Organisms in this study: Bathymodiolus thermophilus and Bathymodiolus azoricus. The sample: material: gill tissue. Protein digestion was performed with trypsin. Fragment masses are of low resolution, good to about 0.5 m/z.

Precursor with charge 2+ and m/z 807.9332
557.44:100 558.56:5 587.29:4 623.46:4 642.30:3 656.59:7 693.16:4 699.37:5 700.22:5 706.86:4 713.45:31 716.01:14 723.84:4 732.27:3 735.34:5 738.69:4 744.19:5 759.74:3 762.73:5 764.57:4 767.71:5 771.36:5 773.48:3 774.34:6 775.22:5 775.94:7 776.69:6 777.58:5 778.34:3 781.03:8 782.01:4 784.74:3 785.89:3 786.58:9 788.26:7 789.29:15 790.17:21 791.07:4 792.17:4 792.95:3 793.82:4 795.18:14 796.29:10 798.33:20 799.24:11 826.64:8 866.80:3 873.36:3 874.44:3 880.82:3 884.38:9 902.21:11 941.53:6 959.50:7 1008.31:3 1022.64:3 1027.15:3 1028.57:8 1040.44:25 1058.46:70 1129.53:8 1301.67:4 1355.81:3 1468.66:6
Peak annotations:
557.44 y5
558.56 y5 isotope
587.29 b6
656.59 y6
713.45 y7
716.01 y14^2+
771.36 b8-H2O
789.29 b8
826.64 y8
884.38 b9-H2O
902.21 b9
959.50 b10
1028.57 y10
1040.44 b11-H2O
1058.46 b11
1129.53 y11
1301.67 y13
1355.81 b14
1468.66 b15
Putative peptide: ALEGDTSDIGVPSIIK (confidence 99%)
Elemental formula: C70H119N17O26
Precursor mass error: +0.4 ppm
Intensity explained: 57%
Backbone bonds with an ion: 10 of 15
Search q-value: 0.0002
Order not fixed by the main ion series: A1-L2, G4-D5, S7-D8, P12-I14